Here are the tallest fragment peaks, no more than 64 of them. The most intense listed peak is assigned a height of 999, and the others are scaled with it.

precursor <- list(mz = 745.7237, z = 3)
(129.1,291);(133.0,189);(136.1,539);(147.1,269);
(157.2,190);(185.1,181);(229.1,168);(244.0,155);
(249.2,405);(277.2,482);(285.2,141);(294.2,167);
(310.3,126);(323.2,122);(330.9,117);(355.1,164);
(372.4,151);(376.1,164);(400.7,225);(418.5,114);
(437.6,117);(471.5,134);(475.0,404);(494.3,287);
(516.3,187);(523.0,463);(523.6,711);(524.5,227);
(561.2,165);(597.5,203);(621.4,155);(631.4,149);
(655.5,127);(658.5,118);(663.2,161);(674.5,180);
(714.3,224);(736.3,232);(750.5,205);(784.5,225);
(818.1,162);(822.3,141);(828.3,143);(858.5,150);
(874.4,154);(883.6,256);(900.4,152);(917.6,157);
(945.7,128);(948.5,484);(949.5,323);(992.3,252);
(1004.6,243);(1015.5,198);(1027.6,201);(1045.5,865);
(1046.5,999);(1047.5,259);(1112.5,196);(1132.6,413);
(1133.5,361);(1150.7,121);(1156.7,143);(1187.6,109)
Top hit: LYIGNLSENVSPPDLESLFK
Chance of being right: 99%
Not ruled out: none
PTMs: none | Molecular formula: C102H159N23O33 | Monoisotopic mass: 2234.1471 Da | Mass error: +1.0 ppm | Matched intensity: 40% | Bond coverage: 11 of 19 | Order not fixed by the main ion series: L1-Y2, I3-N5, S7-N9, P13-D14, L15-E16, S17-L18
Peak labels: y9 = 1045.5; imm. Y = 136.1; y8 = 948.5; b2 = 277.2; y10 = 1132.6; a2 = 249.2; y8^2 = 475.0; y10 iso1 = 1133.5; y8 iso1 = 949.5; y4 = 494.3; y1 = 147.1; b9 = 1004.6; y6 = 736.3; b14^2 = 750.5; y9-H2O = 1027.6; b6 = 674.5; y2 = 294.2; b5 = 561.2

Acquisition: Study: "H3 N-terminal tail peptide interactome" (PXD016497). The origin of the sample is Xenopus laevis. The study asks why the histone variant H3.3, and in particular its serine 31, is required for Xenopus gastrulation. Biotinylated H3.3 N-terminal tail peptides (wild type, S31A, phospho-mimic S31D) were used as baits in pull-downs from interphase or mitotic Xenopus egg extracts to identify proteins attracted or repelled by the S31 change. Experimental condition: material: egg extract; extract: biotinylated H3.3 N-terminal tail peptide pull-down, streptavidin beads. Enzymatic digestion was performed using trypsin. Instrument: Orbitrap Fusion, HCD. Expect fragment mass errors of up to 0.5 m/z.